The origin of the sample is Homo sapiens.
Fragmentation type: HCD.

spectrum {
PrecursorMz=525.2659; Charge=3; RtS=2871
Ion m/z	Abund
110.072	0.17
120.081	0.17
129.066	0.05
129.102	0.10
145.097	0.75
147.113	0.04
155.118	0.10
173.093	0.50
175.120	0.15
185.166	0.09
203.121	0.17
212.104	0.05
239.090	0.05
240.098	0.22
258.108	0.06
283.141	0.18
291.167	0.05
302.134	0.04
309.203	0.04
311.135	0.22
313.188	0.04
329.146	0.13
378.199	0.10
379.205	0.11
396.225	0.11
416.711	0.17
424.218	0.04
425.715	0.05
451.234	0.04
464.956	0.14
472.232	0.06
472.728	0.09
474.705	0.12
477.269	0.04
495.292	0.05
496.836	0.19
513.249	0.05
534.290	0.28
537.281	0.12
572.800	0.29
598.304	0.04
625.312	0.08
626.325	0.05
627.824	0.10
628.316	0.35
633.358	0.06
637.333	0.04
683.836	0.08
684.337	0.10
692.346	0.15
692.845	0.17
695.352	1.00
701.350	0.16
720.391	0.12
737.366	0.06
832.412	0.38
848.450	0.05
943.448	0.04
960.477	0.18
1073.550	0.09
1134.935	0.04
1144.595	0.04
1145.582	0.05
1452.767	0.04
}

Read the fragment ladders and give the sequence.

A neutral mass of 1572.776 Da follows from the precursor at m/z 525.2659 with charge 3+.

The y series goes from the C-terminus, and its starting value is water plus a proton (19.018):
y1 175.120: +156.102 = R
y3 451.234: +276.114 = a gap that fits E + F (order open)
y4 598.304: +147.070 = F
y5 695.352: +97.048 = P
y6 832.412: +137.060 = H
y7 960.477: +128.065 = Q
y8 1073.550: +113.073 = L/I
y9 1144.595: +71.045 = A
What remains between the final y ion and the whole peptide (MH+)? 429.19 = a gap of unknown composition

b series (read from the N-terminus; start 1.007, a proton):
b2 173.093: +172.086 = a gap that fits A + T (order open)
b3 302.134: +129.041 = E

b 302.134 plus y 1144.595 differs from the neutral mass plus two protons by 128.06 = Q

What the steps support is [172.086 Da]EQALQHPF[276.114 Da]R; they leave the rest open. I and L are not distinguished.

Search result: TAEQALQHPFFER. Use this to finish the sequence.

Gap 172.086 -> TA (172.085)
Gap 276.114 -> FE (276.111)
Calculated mass 1572.768 Da; observed 1572.776 Da.

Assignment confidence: firm
Peak labels: y1 = 175.12; y3 = 451.23; y4 = 598.30; y5 = 695.35; y6 = 832.41; y6++ = 416.71; y7 = 960.48; y8 = 1073.55; y8++ = 537.28; y9 = 1144.60; y9++ = 572.80; y11++ = 701.35; b2 = 173.09; b3 = 302.13; y7-NH3 = 943.45; y7-NH3++ = 472.23; y10-H2O++ = 627.82; y10-NH3++ = 628.32; y11-H2O++ = 692.35; y11-NH3++ = 692.85; a2 = 145.10; internal EQ-H2O = 240.10; internal EQ = 258.11; internal AEQ-H2O = 311.14; internal QAL = 313.19; internal AEQ = 329.15; Imm-H = 110.07; Imm-F = 120.08